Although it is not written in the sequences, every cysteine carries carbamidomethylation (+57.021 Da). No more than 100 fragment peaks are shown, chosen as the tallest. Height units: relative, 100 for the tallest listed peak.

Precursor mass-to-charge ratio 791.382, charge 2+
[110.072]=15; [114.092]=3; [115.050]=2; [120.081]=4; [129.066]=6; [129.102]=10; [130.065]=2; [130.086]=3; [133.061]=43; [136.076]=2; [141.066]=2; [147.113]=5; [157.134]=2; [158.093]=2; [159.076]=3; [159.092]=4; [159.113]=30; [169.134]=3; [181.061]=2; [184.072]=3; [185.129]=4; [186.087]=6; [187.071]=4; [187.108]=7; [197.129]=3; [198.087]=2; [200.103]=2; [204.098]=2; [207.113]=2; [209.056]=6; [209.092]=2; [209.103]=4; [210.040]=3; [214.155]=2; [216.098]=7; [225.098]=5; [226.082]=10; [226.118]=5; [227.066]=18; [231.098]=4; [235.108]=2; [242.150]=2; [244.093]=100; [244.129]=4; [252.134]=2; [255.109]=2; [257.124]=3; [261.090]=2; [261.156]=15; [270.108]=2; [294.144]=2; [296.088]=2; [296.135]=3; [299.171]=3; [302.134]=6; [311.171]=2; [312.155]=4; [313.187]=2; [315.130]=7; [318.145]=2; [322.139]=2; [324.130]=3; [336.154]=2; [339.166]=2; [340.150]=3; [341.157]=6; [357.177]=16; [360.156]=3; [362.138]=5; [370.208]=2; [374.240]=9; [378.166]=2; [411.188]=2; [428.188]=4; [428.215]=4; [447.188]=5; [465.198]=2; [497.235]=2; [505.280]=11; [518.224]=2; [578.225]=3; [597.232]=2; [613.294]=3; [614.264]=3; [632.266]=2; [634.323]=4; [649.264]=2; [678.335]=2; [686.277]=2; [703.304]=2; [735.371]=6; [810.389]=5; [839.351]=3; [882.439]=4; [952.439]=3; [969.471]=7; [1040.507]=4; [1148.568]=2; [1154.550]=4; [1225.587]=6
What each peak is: y1 +K = 147.11, y2 +N = 261.16, y3 +L = 374.24, y4 +M = 505.28, y5 +E = 634.32, y6 +T = 735.37, y7 +F = 882.44, y8 +S = 969.47, y9 +A = 1040.51, y10 +N = 1154.55, y11 +A = 1225.59, b2 +DQ = 244.09, b3 +I = 357.18, b4 +A = 428.22, b6 +NA = 613.29, y1-H2O = 129.10, y1-NH3 = 130.09, y2-NH3 = 244.13, y8-NH3 = 952.44, b2-H2O = 226.08, b2-NH3 = 227.07, b3-H2O = 339.17, b3-NH3 = 340.15, b4-NH3 = 411.19, a2 = 216.10, internal AS-H2O = 141.07, internal IA-CO = 157.13, internal AN-CO = 158.09, internal AS = 159.08, internal IA = 185.13, internal AN = 186.09, internal SF-CO = 207.11, internal QI-CO = 214.16, internal TE = 231.10, internal SF = 235.11, internal QI = 242.15, internal ANA = 257.12, internal EM = 261.09, internal IAN = 299.17, internal QIA = 313.19, internal SFT-H2O = 318.15, internal SFT = 336.15, internal FTE-H2O = 360.16, internal TEM = 362.14, internal IANA = 370.21, internal FTE = 378.17, internal SFTE = 465.20, F immonium = 120.08
What it could be:
  DQIANASFTEMLNK, 0.99
Mods: none
Chemical formula: C67H108N18O24S
Monoisotopic mass: 1580.7505 Da
Backbone bonds with an ion: 12 of 13
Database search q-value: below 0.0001
From protein: Foldase protein PrsA (prsA, P60747)
Location: 53-66
Species: Staphylococcus aureus
Stretches of unproven order: D1-Q2

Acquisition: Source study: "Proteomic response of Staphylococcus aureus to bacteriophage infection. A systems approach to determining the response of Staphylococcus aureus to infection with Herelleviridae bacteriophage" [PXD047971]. Species sampled: Staphylococcus aureus. Sample conditions: strain: SA191REV (sequence type 239); material: cells; medium: LB. Enzyme: trypsin. Tandem mass spectra were obtained on Q Exactive HF.